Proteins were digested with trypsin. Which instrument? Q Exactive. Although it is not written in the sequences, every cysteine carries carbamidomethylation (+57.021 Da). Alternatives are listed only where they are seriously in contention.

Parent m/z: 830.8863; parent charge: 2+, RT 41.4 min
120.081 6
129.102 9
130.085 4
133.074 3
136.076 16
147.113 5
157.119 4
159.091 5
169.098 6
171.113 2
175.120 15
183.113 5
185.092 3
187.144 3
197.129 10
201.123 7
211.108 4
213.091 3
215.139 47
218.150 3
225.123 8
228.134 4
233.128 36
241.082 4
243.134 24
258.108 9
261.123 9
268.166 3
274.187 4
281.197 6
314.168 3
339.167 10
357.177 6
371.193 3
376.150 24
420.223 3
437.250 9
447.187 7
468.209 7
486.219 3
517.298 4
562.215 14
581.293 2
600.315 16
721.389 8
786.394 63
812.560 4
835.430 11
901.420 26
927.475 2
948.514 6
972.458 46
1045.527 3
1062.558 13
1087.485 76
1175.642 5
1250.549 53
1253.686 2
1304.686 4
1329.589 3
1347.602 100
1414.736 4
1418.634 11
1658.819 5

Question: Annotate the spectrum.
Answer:
- y1 +R, 175.120
- y2 +V, 274.187
- y3 +Y, 437.250
- y4 +Y, 600.315
- y5 +W, 786.394
- y6 +D, 901.420
- y7 +A, 972.458
- y8 +D, 1087.485
- y9 +Y, 1250.549
- y10 +P, 1347.602
- y11 +A, 1418.634
- b2 +EL, 243.134
- b3 +A, 314.168
- y3-NH3, 420.223
- y10-H2O, 1329.589
- b2-H2O, 225.123
- a2, 215.139
- AP internal, 169.098
- PY-CO internal, 233.128
- PY internal, 261.123
- PYD internal, 376.150
- APYD internal, 447.187
- PYDAD internal, 562.215
- Imm-Y, 136.076
- Imm-W, 159.091

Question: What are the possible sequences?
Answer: ELAPYDADWYYVR
Assignment confidence: 99%
Another precursor seems to contribute: EVQELNINGFGELAK (2+), giving y1 147.113, y2 218.150, b3 357.177, b4 486.219, y5 517.298, y7 721.389, y8 835.430, y9 948.514, y10 1062.558, y11 1175.642, y12 1304.686